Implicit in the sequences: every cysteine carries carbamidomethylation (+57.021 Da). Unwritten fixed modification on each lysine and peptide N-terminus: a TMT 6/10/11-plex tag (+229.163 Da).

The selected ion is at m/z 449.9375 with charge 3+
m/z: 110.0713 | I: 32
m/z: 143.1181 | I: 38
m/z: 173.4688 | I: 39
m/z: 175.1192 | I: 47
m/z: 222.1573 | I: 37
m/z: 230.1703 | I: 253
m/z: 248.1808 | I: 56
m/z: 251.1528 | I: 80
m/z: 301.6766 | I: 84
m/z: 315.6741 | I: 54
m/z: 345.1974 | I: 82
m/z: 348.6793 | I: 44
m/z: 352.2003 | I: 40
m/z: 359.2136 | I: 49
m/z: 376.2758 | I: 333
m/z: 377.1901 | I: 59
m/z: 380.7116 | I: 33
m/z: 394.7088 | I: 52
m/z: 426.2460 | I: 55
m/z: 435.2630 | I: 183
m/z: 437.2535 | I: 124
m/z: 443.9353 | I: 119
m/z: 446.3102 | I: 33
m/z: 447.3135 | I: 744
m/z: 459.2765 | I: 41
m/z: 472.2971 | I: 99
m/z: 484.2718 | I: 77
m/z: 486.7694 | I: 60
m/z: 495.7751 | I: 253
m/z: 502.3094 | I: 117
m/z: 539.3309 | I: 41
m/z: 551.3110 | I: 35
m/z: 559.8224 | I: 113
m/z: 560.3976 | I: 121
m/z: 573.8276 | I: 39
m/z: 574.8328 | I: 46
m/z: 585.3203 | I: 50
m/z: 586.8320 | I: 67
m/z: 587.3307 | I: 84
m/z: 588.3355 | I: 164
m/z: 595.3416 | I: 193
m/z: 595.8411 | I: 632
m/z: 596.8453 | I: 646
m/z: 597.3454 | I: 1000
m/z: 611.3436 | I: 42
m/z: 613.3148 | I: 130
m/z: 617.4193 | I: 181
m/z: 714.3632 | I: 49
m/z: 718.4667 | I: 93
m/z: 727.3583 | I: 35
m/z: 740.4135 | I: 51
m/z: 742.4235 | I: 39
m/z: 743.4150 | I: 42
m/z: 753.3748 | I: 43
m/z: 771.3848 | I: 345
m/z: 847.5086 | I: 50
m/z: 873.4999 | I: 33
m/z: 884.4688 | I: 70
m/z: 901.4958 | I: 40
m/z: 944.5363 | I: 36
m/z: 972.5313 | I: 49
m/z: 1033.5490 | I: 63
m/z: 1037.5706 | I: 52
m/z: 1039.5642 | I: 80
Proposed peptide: DRETGLAK
How sure: secure, 99%
Mods: only the fixed ones | Precursor mass error: -1.3 ppm | Share of listed intensity explained: 39% | Bonds covered: 7 of 7 | Species: Chaetomium thermophilum | Neutral mass: 1346.791 Da | Order not fixed by the main ion series: none
Fragment annotation:
m/z: 110.0713 | I: 32 "?"
m/z: 143.1181 | I: 38 "?"
m/z: 173.4688 | I: 39 "?"
m/z: 175.1192 | I: 47 "?"
m/z: 222.1573 | I: 37 "?"
m/z: 230.1703 | I: 253 "cleaved tag"
m/z: 248.1808 | I: 56 "?"
m/z: 251.1528 | I: 80 "b2++"
m/z: 301.6766 | I: 84 "?"
m/z: 315.6741 | I: 54 "b3++"
m/z: 345.1974 | I: 82 "b1"
m/z: 348.6793 | I: 44 "?"
m/z: 352.2003 | I: 40 "?"
m/z: 359.2136 | I: 49 "?"
m/z: 376.2758 | I: 333 "y1"
m/z: 377.1901 | I: 59 "?"
m/z: 380.7116 | I: 33 "?"
m/z: 394.7088 | I: 52 "b5++"
m/z: 426.2460 | I: 55 "?"
m/z: 435.2630 | I: 183 "?"
m/z: 437.2535 | I: 124 "?"
m/z: 443.9353 | I: 119 "precursor-H2O+++"
m/z: 446.3102 | I: 33 "?"
m/z: 447.3135 | I: 744 "y2"
m/z: 459.2765 | I: 41 "?"
m/z: 472.2971 | I: 99 "?"
m/z: 484.2718 | I: 77 "b2-NH3"
m/z: 486.7694 | I: 60 "b7++"
m/z: 495.7751 | I: 253 "?"
m/z: 502.3094 | I: 117 "y7++"
m/z: 539.3309 | I: 41 "?"
m/z: 551.3110 | I: 35 "?"
m/z: 559.8224 | I: 113 "?"
m/z: 560.3976 | I: 121 "y3"
m/z: 573.8276 | I: 39 "?"
m/z: 574.8328 | I: 46 "?"
m/z: 585.3203 | I: 50 "?"
m/z: 586.8320 | I: 67 "?"
m/z: 587.3307 | I: 84 "?"
m/z: 588.3355 | I: 164 "?"
m/z: 595.3416 | I: 193 "?"
m/z: 595.8411 | I: 632 "?"
m/z: 596.8453 | I: 646 "?"
m/z: 597.3454 | I: 1000 "?"
m/z: 611.3436 | I: 42 "?"
m/z: 613.3148 | I: 130 "b3-NH3"
m/z: 617.4193 | I: 181 "y4"
m/z: 714.3632 | I: 49 "b4-NH3"
m/z: 718.4667 | I: 93 "y5"
m/z: 727.3583 | I: 35 "?"
m/z: 740.4135 | I: 51 "?"
m/z: 742.4235 | I: 39 "?"
m/z: 743.4150 | I: 42 "?"
m/z: 753.3748 | I: 43 "?"
m/z: 771.3848 | I: 345 "b5-NH3"
m/z: 847.5086 | I: 50 "y6"
m/z: 873.4999 | I: 33 "a6"
m/z: 884.4688 | I: 70 "b6-NH3"
m/z: 901.4958 | I: 40 "b6"
m/z: 944.5363 | I: 36 "a7"
m/z: 972.5313 | I: 49 "b7"
m/z: 1033.5490 | I: 63 "?"
m/z: 1037.5706 | I: 52 "?"
m/z: 1039.5642 | I: 80 "?"

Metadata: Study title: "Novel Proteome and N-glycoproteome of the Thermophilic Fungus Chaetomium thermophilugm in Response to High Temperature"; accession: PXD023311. Taxonomy: Thermochaetoides thermophila. Protein cleavage by trypsin. Mass spectrometer Q Exactive Plus, fragmentation HCD.